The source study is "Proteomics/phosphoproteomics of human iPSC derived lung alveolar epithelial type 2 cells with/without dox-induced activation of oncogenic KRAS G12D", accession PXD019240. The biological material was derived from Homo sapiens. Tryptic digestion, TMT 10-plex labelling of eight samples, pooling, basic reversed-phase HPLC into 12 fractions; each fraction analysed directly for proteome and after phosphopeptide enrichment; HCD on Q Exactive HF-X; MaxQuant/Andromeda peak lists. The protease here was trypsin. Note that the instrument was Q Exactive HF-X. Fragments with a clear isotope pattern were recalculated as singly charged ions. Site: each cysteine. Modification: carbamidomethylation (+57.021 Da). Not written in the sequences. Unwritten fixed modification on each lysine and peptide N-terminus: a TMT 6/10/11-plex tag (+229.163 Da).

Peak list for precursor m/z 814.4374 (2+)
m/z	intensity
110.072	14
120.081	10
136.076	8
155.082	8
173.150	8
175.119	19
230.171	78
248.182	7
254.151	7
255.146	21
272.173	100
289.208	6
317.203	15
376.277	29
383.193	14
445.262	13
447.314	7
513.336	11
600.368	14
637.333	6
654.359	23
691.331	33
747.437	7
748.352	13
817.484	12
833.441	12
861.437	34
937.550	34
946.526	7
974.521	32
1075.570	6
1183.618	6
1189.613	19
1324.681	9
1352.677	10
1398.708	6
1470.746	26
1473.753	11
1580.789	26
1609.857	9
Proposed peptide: SQMDGLIPGVEPR
ID confidence: 0.99
Also possible: none close
Formula: C67[13C]4H119N18[15N]O22S; Calculated monoisotopic mass: 1626.8602 Da; Precursor mass error: +0.0 ppm; Matched intensity: 66%; Protein: Nucleolar protein 58 (NOP58, Q9Y2X3); Location: 121-133; Species: Homo sapiens; Neutral mass: 1626.860 Da
Annotation:
y1: 175.119
y2: 272.173
y6: 654.359
y9: 937.550
y11: 1183.618
b1: 317.203
b2: 445.262
b4: 691.331
b5: 748.352
b6: 861.437
b7: 974.521
y2-17: 255.146
y6-17: 637.333
a1: 289.208
a6: 833.441
a7: 946.526
PG internal: 155.082
PGV internal: 254.151
PGVE internal: 383.193
cleaved tag: 230.171